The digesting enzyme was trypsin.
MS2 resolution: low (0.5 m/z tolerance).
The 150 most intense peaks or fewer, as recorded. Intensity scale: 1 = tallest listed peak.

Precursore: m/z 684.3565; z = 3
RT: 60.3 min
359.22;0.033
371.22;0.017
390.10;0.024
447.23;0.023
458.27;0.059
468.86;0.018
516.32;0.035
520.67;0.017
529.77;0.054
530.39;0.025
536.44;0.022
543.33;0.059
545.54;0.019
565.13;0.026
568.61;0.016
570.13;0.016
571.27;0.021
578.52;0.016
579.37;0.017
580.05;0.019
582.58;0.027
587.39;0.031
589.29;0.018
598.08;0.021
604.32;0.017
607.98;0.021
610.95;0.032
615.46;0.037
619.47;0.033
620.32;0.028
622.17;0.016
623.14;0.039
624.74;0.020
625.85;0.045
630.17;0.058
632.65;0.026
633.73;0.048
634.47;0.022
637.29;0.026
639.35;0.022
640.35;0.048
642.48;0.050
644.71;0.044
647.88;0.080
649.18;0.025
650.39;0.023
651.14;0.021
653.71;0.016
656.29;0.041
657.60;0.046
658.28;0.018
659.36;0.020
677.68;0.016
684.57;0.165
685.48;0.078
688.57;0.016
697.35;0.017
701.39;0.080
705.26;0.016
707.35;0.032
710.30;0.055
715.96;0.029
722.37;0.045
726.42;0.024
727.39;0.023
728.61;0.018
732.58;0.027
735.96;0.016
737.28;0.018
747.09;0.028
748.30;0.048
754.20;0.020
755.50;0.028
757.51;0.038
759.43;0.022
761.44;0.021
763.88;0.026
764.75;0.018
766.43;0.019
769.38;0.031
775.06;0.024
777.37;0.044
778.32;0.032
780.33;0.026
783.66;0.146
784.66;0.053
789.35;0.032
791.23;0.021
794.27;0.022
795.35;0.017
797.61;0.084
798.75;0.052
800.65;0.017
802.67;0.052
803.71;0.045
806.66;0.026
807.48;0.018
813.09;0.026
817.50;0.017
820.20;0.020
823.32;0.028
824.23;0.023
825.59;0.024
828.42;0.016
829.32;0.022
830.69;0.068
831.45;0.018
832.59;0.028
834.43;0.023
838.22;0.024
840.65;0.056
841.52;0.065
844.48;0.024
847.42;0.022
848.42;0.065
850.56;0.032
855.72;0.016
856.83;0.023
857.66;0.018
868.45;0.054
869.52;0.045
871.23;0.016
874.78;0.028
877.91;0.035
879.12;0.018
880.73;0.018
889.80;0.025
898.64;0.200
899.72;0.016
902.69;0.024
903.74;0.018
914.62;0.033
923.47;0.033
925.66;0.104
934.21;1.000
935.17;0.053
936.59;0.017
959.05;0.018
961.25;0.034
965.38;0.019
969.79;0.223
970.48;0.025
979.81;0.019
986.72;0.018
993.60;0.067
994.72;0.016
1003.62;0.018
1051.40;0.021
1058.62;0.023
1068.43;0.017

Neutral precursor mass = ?
The calculation (m/z − 1.00728) × 3 returns 2050.048 Da.

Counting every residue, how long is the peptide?
17 amino acid residues.

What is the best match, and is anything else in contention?
1. LAADDFRLK[+27.9949]YENEVALR, 85%

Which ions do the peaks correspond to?
359.22 (y3) | 587.39 (y5) | 701.39 (y6) | 993.60 (y8) | 783.66 (y12(2+)) | 898.64 (y14(2+)) | 934.21 (y15(2+)) | 969.79 (y16(2+)) | 1058.62 (b9) | 797.61 (b13(2+)) | 994.72 (y8 13C)

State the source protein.
Keratin, type I cytoskeletal 10 (Krt10, Q6IFW6, Rattus norvegicus), residues 228 to 244 (other genes whose proteins hold it: 1).